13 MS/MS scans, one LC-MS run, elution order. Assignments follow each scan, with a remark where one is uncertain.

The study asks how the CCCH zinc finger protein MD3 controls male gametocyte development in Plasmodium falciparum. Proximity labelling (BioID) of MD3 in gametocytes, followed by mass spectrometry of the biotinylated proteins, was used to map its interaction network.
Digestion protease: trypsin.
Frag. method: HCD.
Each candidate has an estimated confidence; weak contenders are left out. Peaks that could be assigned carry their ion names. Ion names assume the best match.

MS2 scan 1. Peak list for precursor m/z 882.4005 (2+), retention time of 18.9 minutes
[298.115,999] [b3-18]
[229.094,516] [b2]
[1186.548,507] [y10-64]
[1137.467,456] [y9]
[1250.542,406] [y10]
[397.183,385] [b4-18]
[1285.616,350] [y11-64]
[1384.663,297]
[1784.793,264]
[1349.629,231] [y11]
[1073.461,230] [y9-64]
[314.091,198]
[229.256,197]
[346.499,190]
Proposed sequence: NNSVVLNNTNM(+15.99)EENR
Est. probability: 90%
Other contenders: none close
Modifications: oxidation on M11 | Molecular formula: C68H114N24O29S | Bonds covered: 4 of 14

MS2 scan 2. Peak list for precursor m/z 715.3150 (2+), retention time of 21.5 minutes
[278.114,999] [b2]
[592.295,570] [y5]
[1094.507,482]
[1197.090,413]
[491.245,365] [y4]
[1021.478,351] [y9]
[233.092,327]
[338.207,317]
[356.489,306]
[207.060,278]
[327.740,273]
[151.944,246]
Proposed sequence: YNMSDNITTNEK
Est. probability: 90%
Other contenders: none close
Modifications: none | Molecular formula: C58H92N16O24S | Bonds covered: 4 of 11

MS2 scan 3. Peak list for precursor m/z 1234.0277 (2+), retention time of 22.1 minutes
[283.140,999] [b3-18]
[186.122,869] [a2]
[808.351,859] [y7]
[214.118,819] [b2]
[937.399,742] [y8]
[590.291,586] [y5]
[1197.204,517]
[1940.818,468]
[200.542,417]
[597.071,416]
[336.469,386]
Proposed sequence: NVSVQGGEEC(+57.02)NENIESMNNNTK
Est. probability: 60%
Other contenders: none close

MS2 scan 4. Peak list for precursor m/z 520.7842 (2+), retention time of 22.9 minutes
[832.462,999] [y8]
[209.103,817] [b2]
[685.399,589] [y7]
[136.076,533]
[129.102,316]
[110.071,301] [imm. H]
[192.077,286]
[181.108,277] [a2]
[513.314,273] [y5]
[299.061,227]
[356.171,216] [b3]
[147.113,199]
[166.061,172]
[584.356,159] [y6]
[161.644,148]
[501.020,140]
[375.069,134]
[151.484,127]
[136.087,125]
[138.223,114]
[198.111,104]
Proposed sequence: AHFTAPAGLR
Est. probability: 90%
Other contenders: none close
Modifications: none | Molecular formula: C47H73N15O12 | Bonds covered: 4 of 9

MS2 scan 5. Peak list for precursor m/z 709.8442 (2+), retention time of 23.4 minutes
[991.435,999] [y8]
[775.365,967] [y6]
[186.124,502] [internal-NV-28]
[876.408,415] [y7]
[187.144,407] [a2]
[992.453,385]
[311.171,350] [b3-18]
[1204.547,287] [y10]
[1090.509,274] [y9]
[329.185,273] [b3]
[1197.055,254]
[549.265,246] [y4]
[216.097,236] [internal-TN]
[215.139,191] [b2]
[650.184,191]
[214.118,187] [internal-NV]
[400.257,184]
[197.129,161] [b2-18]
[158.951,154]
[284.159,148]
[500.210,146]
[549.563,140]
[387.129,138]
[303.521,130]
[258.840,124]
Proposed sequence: LTNVDTPEC(+57.02)IEK
Est. probability: 99%
Other contenders: none close
Modifications: carbamidomethylation on C9 | Molecular formula: C59H99N15O23S | Bonds covered: 6 of 11

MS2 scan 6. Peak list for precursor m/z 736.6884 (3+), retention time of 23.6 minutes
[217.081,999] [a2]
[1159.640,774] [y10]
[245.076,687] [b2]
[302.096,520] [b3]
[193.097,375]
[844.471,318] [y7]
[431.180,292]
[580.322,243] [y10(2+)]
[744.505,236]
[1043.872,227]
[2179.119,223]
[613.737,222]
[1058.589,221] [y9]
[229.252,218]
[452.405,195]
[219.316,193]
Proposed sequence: DEGYNNENITTLNNKNNLK
Est. probability: 90%
Other contenders: none close
Modifications: none | Molecular formula: C91H146N28O36 | Bonds covered: 5 of 18

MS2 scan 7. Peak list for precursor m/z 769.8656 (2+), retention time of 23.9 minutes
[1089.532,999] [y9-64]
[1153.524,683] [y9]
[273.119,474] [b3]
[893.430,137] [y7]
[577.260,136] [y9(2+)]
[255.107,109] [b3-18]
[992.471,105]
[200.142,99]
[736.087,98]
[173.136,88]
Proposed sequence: ASNLPYNNETM(+15.99)IR
Est. probability: 90%
Other contenders: none close
Modifications: oxidation on M11 | Molecular formula: C64H103N19O23S | Bonds covered: 3 of 12

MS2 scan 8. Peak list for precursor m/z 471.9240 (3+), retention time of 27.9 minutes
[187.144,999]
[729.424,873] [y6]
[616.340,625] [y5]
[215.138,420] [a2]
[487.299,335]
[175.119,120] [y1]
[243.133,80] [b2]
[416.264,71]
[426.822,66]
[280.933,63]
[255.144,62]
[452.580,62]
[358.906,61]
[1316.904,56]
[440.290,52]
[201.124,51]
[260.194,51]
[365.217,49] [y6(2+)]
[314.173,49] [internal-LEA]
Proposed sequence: IEELEALLQEAR
Est. probability: 90%
Other contenders: none close
Modifications: none | Molecular formula: C61H104N16O22 | Bonds covered: 4 of 11

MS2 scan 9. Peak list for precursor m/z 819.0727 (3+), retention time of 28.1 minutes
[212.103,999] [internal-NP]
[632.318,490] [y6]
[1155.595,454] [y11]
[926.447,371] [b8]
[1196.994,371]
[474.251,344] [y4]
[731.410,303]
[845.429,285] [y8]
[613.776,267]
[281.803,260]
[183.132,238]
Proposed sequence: NKMNNPNIPNYPNVNVSAPETK
Est. probability: 60%
Other contenders: none close

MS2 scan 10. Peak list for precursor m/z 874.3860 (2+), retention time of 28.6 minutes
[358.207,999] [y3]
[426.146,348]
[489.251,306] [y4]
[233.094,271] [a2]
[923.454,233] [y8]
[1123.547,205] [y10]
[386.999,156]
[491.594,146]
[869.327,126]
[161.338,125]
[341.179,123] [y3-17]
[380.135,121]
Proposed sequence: EMNSYAEGTYIMPNK
Est. probability: 90%
Other contenders: none close
Modifications: none | Molecular formula: C75H114N18O26S2 | Bonds covered: 4 of 14

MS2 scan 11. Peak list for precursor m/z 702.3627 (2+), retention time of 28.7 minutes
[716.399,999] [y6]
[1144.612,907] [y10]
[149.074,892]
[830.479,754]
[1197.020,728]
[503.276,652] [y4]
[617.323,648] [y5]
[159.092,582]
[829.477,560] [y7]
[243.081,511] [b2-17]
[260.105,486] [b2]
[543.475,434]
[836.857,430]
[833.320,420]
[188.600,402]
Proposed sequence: MQSDIIVNQDLK
Est. probability: 90%
Other contenders: none close
Modifications: none | Molecular formula: C59H102N16O21S | Bonds covered: 5 of 11

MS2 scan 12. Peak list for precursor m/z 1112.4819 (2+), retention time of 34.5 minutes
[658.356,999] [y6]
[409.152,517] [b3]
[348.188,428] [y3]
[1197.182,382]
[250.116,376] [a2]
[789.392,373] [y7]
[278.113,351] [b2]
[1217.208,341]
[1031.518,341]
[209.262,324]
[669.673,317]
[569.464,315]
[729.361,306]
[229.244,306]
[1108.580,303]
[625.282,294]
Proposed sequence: NYMYNINNMNYMPNVNSK
Est. probability: 90%
Other contenders: none close
Modifications: none | Molecular formula: C95H142N26O30S3 | Bonds covered: 5 of 17

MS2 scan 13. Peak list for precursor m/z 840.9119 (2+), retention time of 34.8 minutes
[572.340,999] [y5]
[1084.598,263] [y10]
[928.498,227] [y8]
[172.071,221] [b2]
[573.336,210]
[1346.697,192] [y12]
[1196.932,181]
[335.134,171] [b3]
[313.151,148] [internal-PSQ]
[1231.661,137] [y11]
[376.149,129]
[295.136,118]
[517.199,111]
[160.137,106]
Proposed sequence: NGYDFGVENIPSQIK
Est. probability: 90%
Other contenders: none close
Modifications: none | Molecular formula: C75H113N19O25 | Bonds covered: 6 of 14